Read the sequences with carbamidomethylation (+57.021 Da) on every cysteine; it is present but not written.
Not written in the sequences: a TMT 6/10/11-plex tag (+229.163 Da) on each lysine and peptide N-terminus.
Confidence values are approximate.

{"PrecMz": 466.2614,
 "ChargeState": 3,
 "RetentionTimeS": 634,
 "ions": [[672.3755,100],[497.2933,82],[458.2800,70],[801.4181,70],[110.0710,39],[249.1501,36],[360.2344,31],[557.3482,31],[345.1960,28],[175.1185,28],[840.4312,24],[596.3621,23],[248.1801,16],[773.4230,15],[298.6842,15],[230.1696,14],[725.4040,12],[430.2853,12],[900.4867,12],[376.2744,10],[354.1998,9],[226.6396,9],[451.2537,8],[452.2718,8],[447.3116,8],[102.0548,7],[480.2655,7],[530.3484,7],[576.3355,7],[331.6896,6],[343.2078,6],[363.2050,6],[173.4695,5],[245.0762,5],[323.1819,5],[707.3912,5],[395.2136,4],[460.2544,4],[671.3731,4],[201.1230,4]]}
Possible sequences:
1. VDLDGYEK (prob. 0.80)
Peaks accounted for:
376.2744  y1
725.4040  y4
363.2050  y4++
840.4312  y5
557.3482  b3
672.3755  b4
707.3912  y4-H2O
354.1998  y4-H2O++
460.2544  precursor-H2O+++
102.0548  imm(E)
230.1696  intact tag

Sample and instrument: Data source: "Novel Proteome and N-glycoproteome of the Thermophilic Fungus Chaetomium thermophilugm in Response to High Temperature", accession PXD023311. This sample is of Thermochaetoides thermophila origin. Experimental condition: strain: CGMCC 3.17990; material: mycelium; medium: CCM medium; time: 3 days growth; temperature: 30, 50 and 55 °C mixed in one TMT set; fraction: 5. Cleavage enzyme: trypsin. Instrument: Q Exactive Plus (fragmentation by HCD).